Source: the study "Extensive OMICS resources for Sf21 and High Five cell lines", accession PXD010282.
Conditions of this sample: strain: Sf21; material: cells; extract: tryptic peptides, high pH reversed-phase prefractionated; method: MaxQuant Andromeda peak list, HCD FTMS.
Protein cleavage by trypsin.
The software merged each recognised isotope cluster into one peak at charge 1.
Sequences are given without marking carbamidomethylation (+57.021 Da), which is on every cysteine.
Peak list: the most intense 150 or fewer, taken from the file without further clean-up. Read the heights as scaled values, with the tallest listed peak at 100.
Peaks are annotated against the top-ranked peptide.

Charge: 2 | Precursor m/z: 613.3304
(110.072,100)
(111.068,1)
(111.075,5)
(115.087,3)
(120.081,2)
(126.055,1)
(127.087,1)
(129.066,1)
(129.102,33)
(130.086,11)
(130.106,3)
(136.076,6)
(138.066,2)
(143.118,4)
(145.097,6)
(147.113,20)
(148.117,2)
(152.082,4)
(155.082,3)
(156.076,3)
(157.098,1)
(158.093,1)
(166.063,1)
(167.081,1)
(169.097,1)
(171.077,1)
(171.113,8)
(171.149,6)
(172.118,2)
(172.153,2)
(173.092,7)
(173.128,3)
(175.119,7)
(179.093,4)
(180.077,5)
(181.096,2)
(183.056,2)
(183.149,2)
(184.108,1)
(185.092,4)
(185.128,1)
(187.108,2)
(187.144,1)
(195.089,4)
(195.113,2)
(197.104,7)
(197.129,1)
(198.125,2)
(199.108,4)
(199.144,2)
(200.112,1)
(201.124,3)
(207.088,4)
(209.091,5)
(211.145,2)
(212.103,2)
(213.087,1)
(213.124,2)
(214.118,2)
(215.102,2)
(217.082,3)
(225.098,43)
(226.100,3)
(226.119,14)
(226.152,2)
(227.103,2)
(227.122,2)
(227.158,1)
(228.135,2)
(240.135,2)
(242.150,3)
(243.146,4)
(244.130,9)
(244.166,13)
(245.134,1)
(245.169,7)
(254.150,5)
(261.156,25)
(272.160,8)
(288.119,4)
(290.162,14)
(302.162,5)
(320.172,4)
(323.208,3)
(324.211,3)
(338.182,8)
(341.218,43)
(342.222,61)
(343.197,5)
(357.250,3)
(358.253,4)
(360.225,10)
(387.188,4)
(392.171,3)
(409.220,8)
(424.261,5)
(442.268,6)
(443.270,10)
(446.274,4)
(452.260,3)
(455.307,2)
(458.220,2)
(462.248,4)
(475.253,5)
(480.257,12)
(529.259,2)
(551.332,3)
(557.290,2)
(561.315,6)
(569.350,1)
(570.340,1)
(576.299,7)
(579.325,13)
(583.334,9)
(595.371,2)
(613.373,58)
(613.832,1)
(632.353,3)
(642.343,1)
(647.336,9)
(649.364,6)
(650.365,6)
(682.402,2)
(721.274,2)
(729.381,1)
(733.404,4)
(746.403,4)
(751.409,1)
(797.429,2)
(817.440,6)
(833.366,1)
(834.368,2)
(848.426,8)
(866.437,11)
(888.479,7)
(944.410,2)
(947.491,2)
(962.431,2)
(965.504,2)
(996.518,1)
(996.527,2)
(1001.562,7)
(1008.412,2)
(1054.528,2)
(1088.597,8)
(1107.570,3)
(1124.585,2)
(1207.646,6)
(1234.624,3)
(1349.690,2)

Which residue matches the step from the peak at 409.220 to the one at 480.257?
The gap is 71.037, which matches alanine (A), residue mass 71.037.

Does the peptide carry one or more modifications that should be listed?
None.

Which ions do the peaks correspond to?
147.113 y1+, 261.156 y2+, 360.225 y3+, 475.253 y4+, 576.299 y5+, 647.336 y6+, 746.403 y7+, 817.440 y8+, 888.479 y9+, 1001.562 y10+, 1088.597 y11+, 225.098 b2+, 338.182 b3+, 409.220 b4+, 480.257 b5+, 579.325 b6+, 751.409 b8+, 866.437 b9+, 965.504 b10+, 129.102 y1-H2O+, 130.086 y1-NH3+, 243.146 y2-H2O+, 244.130 y2-NH3+, 343.197 y3-NH3+, 458.220 y4-NH3+, 729.381 y7-NH3+, 207.088 b2-H2O+, 320.172 b3-H2O+, 462.248 b5-H2O+, 561.315 b6-H2O+, 632.353 b7-H2O+, 733.404 b8-H2O+, 848.426 b9-H2O+, 947.491 b10-H2O+, 197.104 a2+, 452.260 a5+, 551.332 a6+, 143.118 AV-CO internal, 145.097 AT-CO internal, 155.082 AT-H2O internal, 171.113 AV internal, 173.092 AT internal, 173.128 SL-CO internal, 185.128 LA internal, 187.108 DV-CO internal, 201.124 SL internal, 214.118 VN internal, 215.102 DV internal, 217.082 TD internal, 242.150 AAV internal, 254.150 SLA-H2O internal, 272.160 SLA internal, 288.119 ATD internal, 387.188 VATD internal, 110.072 Imm-H, 111.075 Imm-H M+1, 130.106 y1-H2O+ M+1, 148.117 y1+ M+1, 172.118 AV internal M+1, 226.100 b2+ M+1, 245.134 y2-NH3+ M+1

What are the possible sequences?
HSLAAVATDVNK, probability 0.99

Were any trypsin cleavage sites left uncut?
There are none.

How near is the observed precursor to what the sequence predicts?
Calculation gives m/z 613.3304, hence an error of 0.0 ppm.

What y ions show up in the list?
y1, y2, y3, y4, y5, y6, y7, y8, y9, y10 and y11.